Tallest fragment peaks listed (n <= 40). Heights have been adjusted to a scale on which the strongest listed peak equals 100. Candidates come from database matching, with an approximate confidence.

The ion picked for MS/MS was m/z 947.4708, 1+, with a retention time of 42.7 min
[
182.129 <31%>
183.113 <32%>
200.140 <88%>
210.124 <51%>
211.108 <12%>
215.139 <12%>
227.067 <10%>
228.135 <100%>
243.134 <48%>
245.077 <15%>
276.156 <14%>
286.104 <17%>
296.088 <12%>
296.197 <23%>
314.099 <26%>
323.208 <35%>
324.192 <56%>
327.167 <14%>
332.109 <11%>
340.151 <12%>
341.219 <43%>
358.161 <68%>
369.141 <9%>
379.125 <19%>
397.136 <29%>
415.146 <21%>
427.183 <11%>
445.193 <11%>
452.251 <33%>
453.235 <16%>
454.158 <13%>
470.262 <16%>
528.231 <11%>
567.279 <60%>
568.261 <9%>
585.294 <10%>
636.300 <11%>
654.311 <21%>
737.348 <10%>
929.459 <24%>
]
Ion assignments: 276.156 y3, 228.135 b2, 341.219 b3, 470.262 b4, 585.294 b5, 452.251 b4-18, 453.235 b4-17, 567.279 b5-18, 568.261 b5-17, 654.311 b6-18, 200.140 a2, 929.459 parent-18, 215.139 internal-IE-28, 227.067 internal-ED-18, 243.134 internal-IE, 245.077 internal-ED, 314.099 internal-EDS-18, 332.109 internal-EDS, 340.151 internal-IED-18, 358.161 internal-IED, 445.193 internal-IEDS
Leading candidate: QVIEDSTGV
ID confidence: 99%
Mods: none
Molecular formula: C39H66N10O17
Monoisotopic mass: 946.4607 Da
Error: +2.9 ppm
Share of listed intensity explained: 61%
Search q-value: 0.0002
Measured neutral mass: 946.464 Da
Order taken from the database: Q1-V2, T7-V9

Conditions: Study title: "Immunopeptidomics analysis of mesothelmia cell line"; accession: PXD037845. The sample material stems from Homo sapiens. Enzyme field: none; sample not digested. MS/MS acquired on Orbitrap Fusion.